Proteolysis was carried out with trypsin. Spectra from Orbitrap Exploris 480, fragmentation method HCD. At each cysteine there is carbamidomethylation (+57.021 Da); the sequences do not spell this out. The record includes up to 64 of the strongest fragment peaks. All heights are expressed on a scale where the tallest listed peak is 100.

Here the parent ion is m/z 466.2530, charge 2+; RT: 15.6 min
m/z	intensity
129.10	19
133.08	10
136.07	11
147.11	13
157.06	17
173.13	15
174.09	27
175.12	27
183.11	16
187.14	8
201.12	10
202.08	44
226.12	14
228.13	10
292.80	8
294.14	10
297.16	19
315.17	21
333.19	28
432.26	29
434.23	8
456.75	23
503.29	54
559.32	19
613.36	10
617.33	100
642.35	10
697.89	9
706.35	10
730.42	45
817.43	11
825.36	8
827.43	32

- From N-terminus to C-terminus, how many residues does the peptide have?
  Number of residues: 9.

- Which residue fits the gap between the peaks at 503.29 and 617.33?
  Gap: 114.04 | Match: asparagine (N) | Residue mass: 114.04

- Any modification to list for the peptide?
  None.

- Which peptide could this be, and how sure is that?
  NSLNAVASR
Confidence in the match: very strong

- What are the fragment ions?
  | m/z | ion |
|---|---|
| 173.13 | internal-SL-CO |
| 174.09 | a2+ |
| 175.12 | y1+ |
| 183.11 | internal-SL-H2O |
| 201.12 | internal-SL |
| 202.08 | b2+ |
| 228.13 | internal-LN |
| 297.16 | b3-H2O+ |
| 315.17 | b3+ |
| 333.19 | y3+ |
| 432.26 | y4+ |
| 503.29 | y5+ |
| 617.33 | y6+ |
| 730.42 | y7+ |

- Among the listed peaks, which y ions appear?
  y1, y3, y4, y5, y6 and y7.

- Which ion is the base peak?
  The peak at m/z 617.33 is assigned to y6+, which represents the last 6 residues (NAVASR), charge 1+.